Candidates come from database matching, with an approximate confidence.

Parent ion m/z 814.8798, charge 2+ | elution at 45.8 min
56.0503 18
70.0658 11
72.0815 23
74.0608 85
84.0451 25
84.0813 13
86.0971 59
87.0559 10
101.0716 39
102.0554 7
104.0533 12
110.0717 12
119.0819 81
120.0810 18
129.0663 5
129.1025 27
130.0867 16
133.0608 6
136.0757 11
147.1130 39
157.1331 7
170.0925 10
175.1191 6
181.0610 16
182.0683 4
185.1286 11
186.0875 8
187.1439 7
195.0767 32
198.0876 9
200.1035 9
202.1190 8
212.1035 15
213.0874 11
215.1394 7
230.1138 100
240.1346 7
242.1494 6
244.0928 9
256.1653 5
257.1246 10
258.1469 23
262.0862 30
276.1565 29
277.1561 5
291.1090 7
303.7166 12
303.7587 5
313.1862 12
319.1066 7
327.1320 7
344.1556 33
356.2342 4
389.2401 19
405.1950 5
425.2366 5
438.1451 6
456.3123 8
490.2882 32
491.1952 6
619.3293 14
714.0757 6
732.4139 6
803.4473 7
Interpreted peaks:
  147.1130 y1 +K
  276.1565 y2 +E
  389.2401 y3 +L
  490.2882 y4 +T
  619.3293 y5 +E
  732.4139 y6 +L
  803.4473 y7 +A
  230.1138 b2 +TQ
  344.1556 b3 +N
  491.1952 b4 +M[+15.9949]
  129.1025 y1-18
  130.0867 y1-17
  258.1469 y2-18
  212.1035 b2-18
  213.0874 b2-17
  327.1320 b3-17
  74.0608 a1
  202.1190 a2
  157.1331 int. AL-28
  185.1286 int. AL
  187.1439 int. TL-28
  215.1394 int. TL
  262.0862 int. NM[+15.9949]
  319.1066 int. NM[+15.9949]G
  84.0451 imm E-18
  84.0813 imm K-17
  86.0971 imm L/I
  87.0559 imm N
  101.0716 imm Q
  102.0554 imm E
  104.0533 imm M
  136.0757 imm Y
Candidate sequences:
  TQNM[+15.9949]GYDALETLEK (0.99)
Mods: oxidation on M4; Formula: C68H109N17O27S; Monoisotopic mass: 1627.7400 Da; Matched intensity: 65%; Cleavages seen: 10 of 13; Protein: HPr kinase/phosphorylase (hprK, A0A3F3H8E9); Position in protein: 288-301; Stretches of unproven order: T1-Q2, G5-D7

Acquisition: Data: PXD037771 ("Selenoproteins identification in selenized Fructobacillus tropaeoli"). The material is from Fructobacillus tropaeoli. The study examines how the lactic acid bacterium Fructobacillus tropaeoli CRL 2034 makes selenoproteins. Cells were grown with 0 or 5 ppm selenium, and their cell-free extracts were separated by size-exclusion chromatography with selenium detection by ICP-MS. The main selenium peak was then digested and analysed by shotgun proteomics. The sample: strain: CRL 2034; material: cell-free extract; medium: MRSf; time: 24 h growth; extract: size-exclusion chromatography selenium peak fraction, trypsin digest. Digestion protease: trypsin. How were the spectra acquired? On Q Exactive HF, using HCD.